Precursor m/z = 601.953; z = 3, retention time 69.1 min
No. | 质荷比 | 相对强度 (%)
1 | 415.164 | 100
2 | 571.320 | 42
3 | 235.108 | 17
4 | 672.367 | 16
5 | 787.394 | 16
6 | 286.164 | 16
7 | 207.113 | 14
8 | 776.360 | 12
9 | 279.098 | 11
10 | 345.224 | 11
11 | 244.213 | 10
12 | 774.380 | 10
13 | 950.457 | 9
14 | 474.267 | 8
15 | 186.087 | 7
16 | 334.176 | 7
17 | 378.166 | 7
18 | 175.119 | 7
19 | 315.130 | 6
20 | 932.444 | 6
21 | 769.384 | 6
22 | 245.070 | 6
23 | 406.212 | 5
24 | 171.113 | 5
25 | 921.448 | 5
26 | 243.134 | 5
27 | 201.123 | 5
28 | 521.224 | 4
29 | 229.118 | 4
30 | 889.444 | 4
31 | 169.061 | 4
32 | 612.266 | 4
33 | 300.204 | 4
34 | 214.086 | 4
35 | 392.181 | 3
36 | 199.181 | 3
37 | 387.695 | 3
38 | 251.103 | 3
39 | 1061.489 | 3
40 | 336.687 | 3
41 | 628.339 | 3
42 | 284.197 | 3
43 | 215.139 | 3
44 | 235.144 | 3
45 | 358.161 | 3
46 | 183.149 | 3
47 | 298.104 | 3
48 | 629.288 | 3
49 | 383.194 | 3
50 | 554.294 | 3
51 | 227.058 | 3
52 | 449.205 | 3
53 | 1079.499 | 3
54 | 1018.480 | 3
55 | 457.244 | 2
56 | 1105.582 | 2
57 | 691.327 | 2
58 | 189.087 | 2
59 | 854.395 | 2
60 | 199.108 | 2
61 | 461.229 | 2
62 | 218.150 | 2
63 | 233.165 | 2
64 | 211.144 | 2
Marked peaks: y1 +R at 175.119; y3 +GL at 345.224; y4 +E at 474.267; y5 +P at 571.320; y5^2+ at 286.164; y6 +T at 672.367; y6^2+ at 336.687; y7 +D at 787.394; y8 +Y at 950.457; y9 +E at 1079.499; b2 +YA at 235.108; b3 +V at 334.176; b5 +YD at 612.266; b7 +LE at 854.395; y4-NH3 at 457.244; y5-NH3 at 554.294; y7-H2O at 769.384; y8-H2O at 932.444; y9-H2O at 1061.489; a2 at 207.113; int. AV at 171.113; int. TP at 199.108; int. DL-CO at 201.123; int. LE-CO at 215.139; int. DL at 229.118; int. LE at 243.134; int. YD-CO at 251.103; int. YD at 279.098; int. DLE at 358.161; int. VYD at 378.166; int. YDL at 392.181; int. AVYD at 449.205; int. YDLE at 521.224
Best candidate: YAVYDLEYDTPEGLR
Est. probability: 0.99
Modifications: none; Chemical formula: C82H118N18O28; Monoisotopic mass: 1802.8363 Da; Intensity explained: 53%; Protein: Actophorin (ACTO, C4LVG4); Protein's organism: Entamoeba histolytica; Stretches of unproven order: Y1-A2, Y4-D5, G13-L14

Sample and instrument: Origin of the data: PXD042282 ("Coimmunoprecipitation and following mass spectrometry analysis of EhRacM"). The biological source of the sample is Entamoeba histolytica HM-1:IMSS. The study asks which proteins bind the Rho small GTPase EhRacM, a negative regulator of macropinocytosis in Entamoeba histolytica. HA-tagged EhRacM and an empty HA vector (mock) were expressed in trophozoites, crosslinked, and immunoprecipitated with anti-HA. Three independent co-IP pairs were analysed by shotgun proteomics. Experimental condition: strain: HM-1:IMSS; material: trophozoites; genotype: HA-EhRacM overexpression; treatment: DSP crosslinking; medium: BIS medium; extract: anti-HA co-immunoprecipitation eluate. Digestion: trypsin. What were the spectra measured on? Orbitrap Fusion Lumos.